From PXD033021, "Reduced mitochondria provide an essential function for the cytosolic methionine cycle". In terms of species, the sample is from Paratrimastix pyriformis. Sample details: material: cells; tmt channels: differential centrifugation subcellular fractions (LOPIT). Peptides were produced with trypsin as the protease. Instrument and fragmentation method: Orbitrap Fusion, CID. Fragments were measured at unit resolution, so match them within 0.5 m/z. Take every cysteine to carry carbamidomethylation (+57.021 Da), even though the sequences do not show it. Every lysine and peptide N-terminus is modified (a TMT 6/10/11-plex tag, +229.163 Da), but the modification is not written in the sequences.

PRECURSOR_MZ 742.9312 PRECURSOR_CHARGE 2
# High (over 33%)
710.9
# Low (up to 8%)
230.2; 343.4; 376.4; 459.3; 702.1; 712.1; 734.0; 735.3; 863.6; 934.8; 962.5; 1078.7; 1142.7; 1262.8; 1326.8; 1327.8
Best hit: LSGTFQVM[Oxidation]K (90%)
Modifications: oxidation on M8
Explained intensity: 4%
Backbone bonds with an ion: 2 of 8
Source protein: Copii-coated vesicle protein (PAPYR_4655, A0ABQ8UJE8)
Position in protein: 41-49
Species: Paratrimastix pyriformis
Precursor neutral mass: 1483.848 Da
Order not shown by the fragments: L1-Q6, V7-M8
Peak identities:
376.4 → y1
734.0 → precursor-H2O²⁺
863.6 → b6